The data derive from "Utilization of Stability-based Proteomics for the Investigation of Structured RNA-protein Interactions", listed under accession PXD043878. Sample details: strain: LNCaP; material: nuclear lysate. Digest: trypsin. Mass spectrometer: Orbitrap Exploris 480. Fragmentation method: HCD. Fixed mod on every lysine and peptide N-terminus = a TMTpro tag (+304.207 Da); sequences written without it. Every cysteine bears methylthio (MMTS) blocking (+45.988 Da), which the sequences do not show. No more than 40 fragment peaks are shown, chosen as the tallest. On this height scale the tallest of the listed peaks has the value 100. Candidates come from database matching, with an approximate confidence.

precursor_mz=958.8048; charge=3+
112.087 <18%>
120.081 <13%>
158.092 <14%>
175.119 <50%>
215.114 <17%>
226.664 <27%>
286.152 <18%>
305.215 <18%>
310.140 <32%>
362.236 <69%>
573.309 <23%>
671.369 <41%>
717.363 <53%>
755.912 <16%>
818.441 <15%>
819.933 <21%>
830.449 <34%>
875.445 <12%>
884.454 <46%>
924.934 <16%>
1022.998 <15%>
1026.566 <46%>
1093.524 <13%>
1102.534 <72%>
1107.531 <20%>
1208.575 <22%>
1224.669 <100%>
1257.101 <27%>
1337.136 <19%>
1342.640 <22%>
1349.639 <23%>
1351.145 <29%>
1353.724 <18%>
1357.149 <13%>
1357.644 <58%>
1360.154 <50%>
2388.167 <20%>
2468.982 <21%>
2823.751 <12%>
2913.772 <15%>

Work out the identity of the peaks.
112.087	R-NH3 immonium
120.081	F immonium
158.092	y1-NH3
175.119	y1
215.114	y2-NH3
286.152	y3-NH3
305.215	whole tag
310.140	int. PPD
362.236	b1
573.309	y7
671.369	b4
717.363	y9
818.441	b5
819.933	y17^2
830.449	y10
875.445	y18-H2O^2
884.454	y18^2
924.934	b14^2
1022.998	b16^2
1026.566	y12
1093.524	y22-H2O^2
1102.534	y22^2
1107.531	b8
1208.575	y24^2
1224.669	y14
1257.101	y25^2
1353.724	y15

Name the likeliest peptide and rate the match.
GPPDFSSDEEREPTPVLGSGAAAAGR [99%]

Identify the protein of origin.
Lamina-associated polypeptide 2, isoform alpha (TMPO, P42166), residues 61 to 86.

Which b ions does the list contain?
b1, b4, b5, b8, b14 and b16.

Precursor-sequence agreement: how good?
Calc. m/z 958.8111, error -6.6 ppm.

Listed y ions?
y1, y7, y9, y10, y12, y14, y15, y17, y18, y22, y24 and y25.